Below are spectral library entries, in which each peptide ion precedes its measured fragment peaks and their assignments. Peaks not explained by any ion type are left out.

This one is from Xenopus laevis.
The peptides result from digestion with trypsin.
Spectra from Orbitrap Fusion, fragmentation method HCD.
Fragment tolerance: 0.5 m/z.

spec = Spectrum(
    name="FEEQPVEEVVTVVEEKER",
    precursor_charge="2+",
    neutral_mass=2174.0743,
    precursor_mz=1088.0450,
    ms2=[(249.00,459,"a(2)"),(277.07,959,"b(2)"),(406.16,492,"b(3)"),(534.13,300,"b(4)"),(561.21,193,"y(4)"),(690.14,217,"y(5)"),(712.07,234,"b(6)-18"),(789.30,477,"y(6)"),(821.50,678,"y(14)(2+)"),(989.36,879,"y(8)"),(990.43,462,"y(8) M+1"),(1070.51,163,"y(9)-18 or b(9)-17"),(1187.45,324,"y(10)"),(1188.62,272,"y(10) M+1"),(1316.53,414,"y(11)"),(1317.71,212,"y(11) M+1"),(1445.63,212,"y(12)"),(1446.65,208,"y(12) M+1"),(1641.65,1000,"y(14)"),(1642.68,682,"y(14) M+1")]
)
Probability correct: 99%

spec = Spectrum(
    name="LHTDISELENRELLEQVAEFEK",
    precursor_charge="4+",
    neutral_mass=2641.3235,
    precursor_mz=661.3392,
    ms2=[(129.02,610,"y(1)-18"),(147.10,360,"y(1)"),(251.07,753,"b(2)"),(258.18,264,"y(2)-18"),(277.09,218,"y(4)(2+)"),(352.15,115,"b(3)"),(423.16,310,"y(3)"),(467.26,189,"b(4)"),(552.22,328,"y(4)"),(580.14,213,"b(5)"),(623.26,942,"y(5)"),(624.21,382,"y(5) M+1"),(649.23,241,"b(6)-18"),(719.41,793,"b(12)(2+)"),(722.20,588,"y(6)"),(776.02,1000,"b(13)(2+)"),(832.55,528,"b(14)(2+)"),(850.37,311,"y(7)"),(897.00,445,"b(15)(2+)"),(909.30,135,"b(8)"),(961.39,312,"b(16)(2+) or y(8)-18"),(979.51,147,"y(8)"),(1032.03,79,"y(17)(2+)"),(1111.02,73,"b(19)(2+)")]
)
Probability correct: 99%

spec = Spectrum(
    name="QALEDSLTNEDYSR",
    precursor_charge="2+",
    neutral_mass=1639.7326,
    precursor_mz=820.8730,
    ms2=[(172.08,382,"a(2)"),(175.08,390,"y(1)"),(182.07,312,"b(2)-18"),(200.07,406,"b(2)"),(296.09,267,"b(3)-17"),(313.18,352,"b(3)"),(424.21,181,"b(4)-18"),(425.20,627,"y(3)"),(426.19,140,"y(3) M+1"),(522.13,136,"y(4)-18"),(539.17,129,"b(5)-18"),(540.16,221,"y(4) or b(5)-17"),(783.26,195,"y(6)"),(812.03,1000,"precursor-18(2+)"),(884.23,795,"y(7)"),(885.28,271,"y(7) M+1"),(954.41,185,"b(9)-18"),(997.41,236,"y(8)"),(998.33,183,"y(8) M+1"),(1067.35,118,"y(9)-17"),(1084.35,700,"y(9)"),(1085.29,519,"y(9) M+1"),(1199.39,776,"y(10)"),(1200.45,452,"y(10) M+1"),(1328.46,439,"y(11)"),(1329.41,417,"y(11) M+1"),(1441.54,288,"y(12)")]
)
Probability correct: 99%